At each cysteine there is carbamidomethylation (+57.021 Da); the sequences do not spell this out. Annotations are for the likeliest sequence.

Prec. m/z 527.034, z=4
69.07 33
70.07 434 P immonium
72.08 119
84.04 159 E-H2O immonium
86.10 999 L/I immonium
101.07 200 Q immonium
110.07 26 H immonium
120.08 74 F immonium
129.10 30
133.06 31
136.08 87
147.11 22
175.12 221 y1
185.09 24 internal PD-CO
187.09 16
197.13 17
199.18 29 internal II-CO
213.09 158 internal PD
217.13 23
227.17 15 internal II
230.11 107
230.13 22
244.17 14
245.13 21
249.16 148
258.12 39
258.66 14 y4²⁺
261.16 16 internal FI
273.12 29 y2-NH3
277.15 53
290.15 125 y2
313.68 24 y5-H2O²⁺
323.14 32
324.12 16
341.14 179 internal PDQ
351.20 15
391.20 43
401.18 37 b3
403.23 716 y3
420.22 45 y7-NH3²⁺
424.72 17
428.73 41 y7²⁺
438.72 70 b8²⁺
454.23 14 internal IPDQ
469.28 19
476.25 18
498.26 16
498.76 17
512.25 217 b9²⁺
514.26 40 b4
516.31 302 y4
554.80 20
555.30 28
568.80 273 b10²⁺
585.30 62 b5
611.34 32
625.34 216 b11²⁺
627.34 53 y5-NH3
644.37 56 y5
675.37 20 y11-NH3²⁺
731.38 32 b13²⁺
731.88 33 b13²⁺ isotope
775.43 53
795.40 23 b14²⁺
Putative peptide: REDIAPGHFIIPDQIIDR
Estimated probability: 99%
Modified residues: none; Formula: C94H149N27O28; Theoretical neutral mass: 2104.1065 Da; Intensity explained: 82%; Bond coverage: 12 of 17; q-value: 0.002; Protein: S-methyl-5'-thioadenosine phosphorylase (CNAG_00165, J9VDD8); Protein positions: 125-142; Measured neutral mass: 2104.107 Da

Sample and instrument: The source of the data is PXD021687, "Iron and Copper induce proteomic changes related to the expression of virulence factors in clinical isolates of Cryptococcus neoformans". Sample species: Cryptococcus neoformans VNI. The sample: strain: clinical isolate 2807 (VNI); material: cytoplasmic protein extract of yeast cells; medium: minimal medium. The protease here was trypsin. The instrument was Q Exactive HF.